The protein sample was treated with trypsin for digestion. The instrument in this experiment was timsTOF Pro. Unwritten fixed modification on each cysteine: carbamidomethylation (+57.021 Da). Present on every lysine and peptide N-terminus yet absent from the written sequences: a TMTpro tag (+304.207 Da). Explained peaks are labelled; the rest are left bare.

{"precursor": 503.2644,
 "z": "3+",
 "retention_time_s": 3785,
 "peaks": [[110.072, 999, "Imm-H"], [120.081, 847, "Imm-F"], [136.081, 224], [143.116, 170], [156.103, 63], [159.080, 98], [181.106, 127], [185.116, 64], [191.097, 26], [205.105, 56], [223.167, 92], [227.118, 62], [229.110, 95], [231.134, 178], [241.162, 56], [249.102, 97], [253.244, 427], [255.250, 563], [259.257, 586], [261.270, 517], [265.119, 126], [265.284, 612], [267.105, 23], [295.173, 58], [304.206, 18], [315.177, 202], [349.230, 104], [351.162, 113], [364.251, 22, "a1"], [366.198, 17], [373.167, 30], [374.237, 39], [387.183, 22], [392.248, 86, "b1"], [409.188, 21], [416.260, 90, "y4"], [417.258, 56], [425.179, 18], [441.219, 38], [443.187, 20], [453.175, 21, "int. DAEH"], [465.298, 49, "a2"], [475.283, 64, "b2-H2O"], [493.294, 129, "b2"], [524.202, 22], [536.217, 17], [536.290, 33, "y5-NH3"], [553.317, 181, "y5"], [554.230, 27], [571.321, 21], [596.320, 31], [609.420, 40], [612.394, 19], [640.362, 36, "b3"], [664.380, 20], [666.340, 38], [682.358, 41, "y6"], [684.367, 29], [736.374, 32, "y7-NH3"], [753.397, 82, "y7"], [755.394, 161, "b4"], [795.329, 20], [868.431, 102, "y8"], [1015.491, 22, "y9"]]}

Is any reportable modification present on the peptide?
No reportable modification.

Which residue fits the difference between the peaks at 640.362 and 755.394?
The distance between the peaks is 115.032, which fits the residue mass of aspartate (D), 115.027.

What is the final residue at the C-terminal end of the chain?
Arginine [R].

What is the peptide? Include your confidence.
STFDAEHAGLR
Certainty: 0.99
Alternatives: none in contention

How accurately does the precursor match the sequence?
m/z calculated: 503.2657. Resulting error: -2.5 ppm.

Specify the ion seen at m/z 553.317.
At m/z 553.317 the ion is y5, which denotes the last 5 residues (HAGLR), charge 1+.

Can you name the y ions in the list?
y4, y5, y6, y7, y8 and y9.

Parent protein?
YLP motif-containing protein 1 (Ylpm1, A0A8C2M6C3), residues 1656 to 1666 (shared; other genes: 1).